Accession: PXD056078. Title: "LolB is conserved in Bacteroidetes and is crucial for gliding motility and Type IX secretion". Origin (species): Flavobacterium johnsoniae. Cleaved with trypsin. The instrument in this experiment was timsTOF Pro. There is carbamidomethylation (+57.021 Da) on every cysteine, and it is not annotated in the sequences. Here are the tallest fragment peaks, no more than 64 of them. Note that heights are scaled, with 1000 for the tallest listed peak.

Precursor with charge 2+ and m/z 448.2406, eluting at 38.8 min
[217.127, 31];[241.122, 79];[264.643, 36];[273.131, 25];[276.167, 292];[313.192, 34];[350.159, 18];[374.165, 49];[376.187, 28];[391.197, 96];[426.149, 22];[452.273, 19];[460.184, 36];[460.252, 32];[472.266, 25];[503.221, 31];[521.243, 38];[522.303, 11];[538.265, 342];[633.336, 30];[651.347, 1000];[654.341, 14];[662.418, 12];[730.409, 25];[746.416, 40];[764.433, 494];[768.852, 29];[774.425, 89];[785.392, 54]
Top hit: MLLFDTR (confidence 99%)
Modifications: none | Elemental formula: C40H66N10O11S | Monoisotopic mass: 894.4633 Da | Mass error: +3.7 ppm | Intensity explained: 79% | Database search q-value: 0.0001 | Precursor neutral mass: 894.467 Da
Fragment assignments: 276.167 is y2, 374.165 is y3-NH3, 376.187 is int LFD, 391.197 is y3, 521.243 is y4-NH3, 538.265 is y4, 633.336 is y5-H2O, 651.347 is y5, 746.416 is y6-H2O, 764.433 is y6